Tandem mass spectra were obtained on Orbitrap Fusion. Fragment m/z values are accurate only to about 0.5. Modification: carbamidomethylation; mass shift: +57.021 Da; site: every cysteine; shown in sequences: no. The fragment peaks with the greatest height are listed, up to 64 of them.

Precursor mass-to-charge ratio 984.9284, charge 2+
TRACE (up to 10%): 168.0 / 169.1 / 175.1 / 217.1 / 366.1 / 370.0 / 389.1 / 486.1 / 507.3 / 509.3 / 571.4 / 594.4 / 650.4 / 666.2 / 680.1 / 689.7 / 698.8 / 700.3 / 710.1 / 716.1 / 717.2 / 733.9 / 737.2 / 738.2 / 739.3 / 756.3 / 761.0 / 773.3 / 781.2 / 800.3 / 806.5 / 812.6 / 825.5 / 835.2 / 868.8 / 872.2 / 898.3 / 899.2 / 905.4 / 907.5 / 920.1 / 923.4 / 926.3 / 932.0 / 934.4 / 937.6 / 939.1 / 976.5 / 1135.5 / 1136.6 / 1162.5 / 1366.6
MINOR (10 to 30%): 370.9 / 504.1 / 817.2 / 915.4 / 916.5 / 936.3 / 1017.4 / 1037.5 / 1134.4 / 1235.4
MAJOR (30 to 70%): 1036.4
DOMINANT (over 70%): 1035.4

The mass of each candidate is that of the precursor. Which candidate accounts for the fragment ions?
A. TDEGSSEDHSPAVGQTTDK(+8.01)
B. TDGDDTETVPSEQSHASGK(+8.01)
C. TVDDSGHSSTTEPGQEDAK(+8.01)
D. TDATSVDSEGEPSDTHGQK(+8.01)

B fits best.

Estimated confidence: very strong
Peak annotations: {"507.3": "y5", "594.4": "y6", "1035.4": "y10", "1134.4": "y11", "1235.4": "y12", "217.1": "b2", "389.1": "b4", "504.1": "b5", "835.2": "b8", "1017.4": "y10-H2O", "509.3": "y10-H2O++", "486.1": "b5-H2O", "716.1": "b7-H2O", "817.2": "b8-H2O", "1036.4": "y10 isotope", "1135.5": "y11 isotope"}